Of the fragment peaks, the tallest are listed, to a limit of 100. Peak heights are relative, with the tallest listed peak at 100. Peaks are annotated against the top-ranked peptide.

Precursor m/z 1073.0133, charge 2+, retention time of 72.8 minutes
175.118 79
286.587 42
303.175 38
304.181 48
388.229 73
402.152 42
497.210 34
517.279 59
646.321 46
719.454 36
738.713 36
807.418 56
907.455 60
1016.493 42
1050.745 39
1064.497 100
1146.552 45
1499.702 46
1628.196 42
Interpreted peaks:
mz,ion
175.12,y1
388.23,y4
517.28,y5
646.32,y6
807.42,y15++
907.46,y17++
1016.49,y9
1064.50,prec-NH3++
1499.70,b14
Hits:
- AMEAEAAGLREQLEEEAAAR	0.90
Mods: none | Chemical formula: C87H145N27O34S | Calculated mass: 2144.0168 Da | Precursor error: -2.2 ppm | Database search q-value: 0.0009 | Protein: Myosin-14 (MYH14, Q7Z406) | Location: 1357-1376 | Organism: Homo sapiens | Residues whose order the peaks leave open: A1-E3, A4-E5, A6-E11, Q12-E14

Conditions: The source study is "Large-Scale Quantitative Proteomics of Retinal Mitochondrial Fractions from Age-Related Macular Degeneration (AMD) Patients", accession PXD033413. In terms of species, the sample is from Homo sapiens. Experimental condition: material: retinal pigment epithelium, organelle-enriched fraction; clinical group: no AMD (Minnesota Grading System stage 1). enzyme=trypsin. Which instrument? Orbitrap Fusion Lumos.